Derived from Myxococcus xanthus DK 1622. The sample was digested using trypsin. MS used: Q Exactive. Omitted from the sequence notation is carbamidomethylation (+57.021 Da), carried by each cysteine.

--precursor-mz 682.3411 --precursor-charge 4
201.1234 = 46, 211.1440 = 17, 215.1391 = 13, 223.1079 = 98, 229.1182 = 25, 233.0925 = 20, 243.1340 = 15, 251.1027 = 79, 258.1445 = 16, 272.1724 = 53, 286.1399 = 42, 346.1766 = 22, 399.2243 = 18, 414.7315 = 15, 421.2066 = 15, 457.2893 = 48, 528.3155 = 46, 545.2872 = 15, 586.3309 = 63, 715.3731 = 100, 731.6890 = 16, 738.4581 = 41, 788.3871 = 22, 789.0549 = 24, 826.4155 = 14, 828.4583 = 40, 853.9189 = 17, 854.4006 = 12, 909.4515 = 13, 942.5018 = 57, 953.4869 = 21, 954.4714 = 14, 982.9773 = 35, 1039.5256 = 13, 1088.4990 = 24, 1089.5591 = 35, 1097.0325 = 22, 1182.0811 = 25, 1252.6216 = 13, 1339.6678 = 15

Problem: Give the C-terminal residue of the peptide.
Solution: R, that is, arginine.

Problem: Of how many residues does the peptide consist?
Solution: 25 amino acid residues.

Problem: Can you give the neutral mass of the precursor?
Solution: Take the m/z, subtract 1.00728, multiply what remains by 4, and you get 2725.335 Da.

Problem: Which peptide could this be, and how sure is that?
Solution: {"YSIGIDLGTTHSAASYFNLEEGKPR": 0.99}

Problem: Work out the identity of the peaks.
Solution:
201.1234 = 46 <int. SI>, 211.1440 = 17 <?>, 215.1391 = 13 <int. LE-CO>, 223.1079 = 98 <a2>, 229.1182 = 25 <int. ID>, 233.0925 = 20 <b2-H2O>, 243.1340 = 15 <int. LE>, 251.1027 = 79 <b2>, 258.1445 = 16 <int. SIG>, 272.1724 = 53 <y2>, 286.1399 = 42 <int. GID>, 346.1766 = 22 <b3-H2O>, 399.2243 = 18 <int. IGID>, 414.7315 = 15 <y7++>, 421.2066 = 15 <b4>, 457.2893 = 48 <y4>, 528.3155 = 46 <?>, 545.2872 = 15 <y9++>, 586.3309 = 63 <y5>, 715.3731 = 100 <y6>, 731.6890 = 16 <y20+++>, 738.4581 = 41 <?>, 788.3871 = 22 <y22+++>, 789.0549 = 24 <?>, 826.4155 = 14 <?>, 828.4583 = 40 <y7>, 853.9189 = 17 <?>, 854.4006 = 12 <?>, 909.4515 = 13 <parent+++>, 942.5018 = 57 <y8>, 953.4869 = 21 <?>, 954.4714 = 14 <y17++>, 982.9773 = 35 <y18++>, 1039.5256 = 13 <y19++>, 1088.4990 = 24 <?>, 1089.5591 = 35 <y9>, 1097.0325 = 22 <y20++>, 1182.0811 = 25 <y22++>, 1252.6216 = 13 <y10>, 1339.6678 = 15 <y11>

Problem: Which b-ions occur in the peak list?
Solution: b2 and b4.

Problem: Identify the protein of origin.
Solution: Heat shock protein 70 family protein (MXAN_5322, Q1D1K1), residues 4 to 28.

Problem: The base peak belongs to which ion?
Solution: The peak at m/z 715.3731 is y6: the last 6 residues (EEGKPR), charge 1+.